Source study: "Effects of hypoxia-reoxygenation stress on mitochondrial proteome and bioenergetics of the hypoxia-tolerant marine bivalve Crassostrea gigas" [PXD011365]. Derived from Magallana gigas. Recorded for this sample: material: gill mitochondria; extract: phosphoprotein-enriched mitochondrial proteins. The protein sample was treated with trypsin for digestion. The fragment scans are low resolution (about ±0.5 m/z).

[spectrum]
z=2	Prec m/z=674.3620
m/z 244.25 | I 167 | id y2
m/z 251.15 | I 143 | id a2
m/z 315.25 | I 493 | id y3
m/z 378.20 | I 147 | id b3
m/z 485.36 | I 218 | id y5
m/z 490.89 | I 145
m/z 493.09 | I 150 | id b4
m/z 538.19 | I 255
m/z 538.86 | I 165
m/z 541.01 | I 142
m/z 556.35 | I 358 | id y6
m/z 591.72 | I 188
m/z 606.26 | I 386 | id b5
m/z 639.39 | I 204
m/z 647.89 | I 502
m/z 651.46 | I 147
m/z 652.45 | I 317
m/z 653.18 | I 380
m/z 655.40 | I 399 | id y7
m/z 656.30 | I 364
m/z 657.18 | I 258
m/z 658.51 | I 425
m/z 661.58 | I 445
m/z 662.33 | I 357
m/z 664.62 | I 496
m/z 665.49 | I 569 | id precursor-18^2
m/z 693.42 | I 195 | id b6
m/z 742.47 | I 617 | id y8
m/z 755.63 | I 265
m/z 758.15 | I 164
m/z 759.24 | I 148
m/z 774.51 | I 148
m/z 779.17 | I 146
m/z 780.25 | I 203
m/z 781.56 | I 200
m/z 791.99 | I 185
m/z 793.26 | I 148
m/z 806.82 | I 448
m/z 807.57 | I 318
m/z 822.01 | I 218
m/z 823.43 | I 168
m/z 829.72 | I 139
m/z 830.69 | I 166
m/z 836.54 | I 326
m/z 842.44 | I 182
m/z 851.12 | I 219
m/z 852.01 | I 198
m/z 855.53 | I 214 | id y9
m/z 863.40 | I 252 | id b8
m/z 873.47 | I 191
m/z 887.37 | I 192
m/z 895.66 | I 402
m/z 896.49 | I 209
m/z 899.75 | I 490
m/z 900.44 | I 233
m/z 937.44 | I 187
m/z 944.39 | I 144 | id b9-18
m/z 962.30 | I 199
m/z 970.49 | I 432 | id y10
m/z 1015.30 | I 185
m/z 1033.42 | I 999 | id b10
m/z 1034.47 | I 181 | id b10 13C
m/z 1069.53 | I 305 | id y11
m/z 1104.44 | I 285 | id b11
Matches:
#1 DYVDISVAVAAPK | 0.99
PTMs: none
Error: +0.9 ppm
Matched intensity: 38%
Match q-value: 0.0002
Neutral mass: 1346.709 Da
Order not shown by the fragments: D1-Y2, V9-A10, P12-K13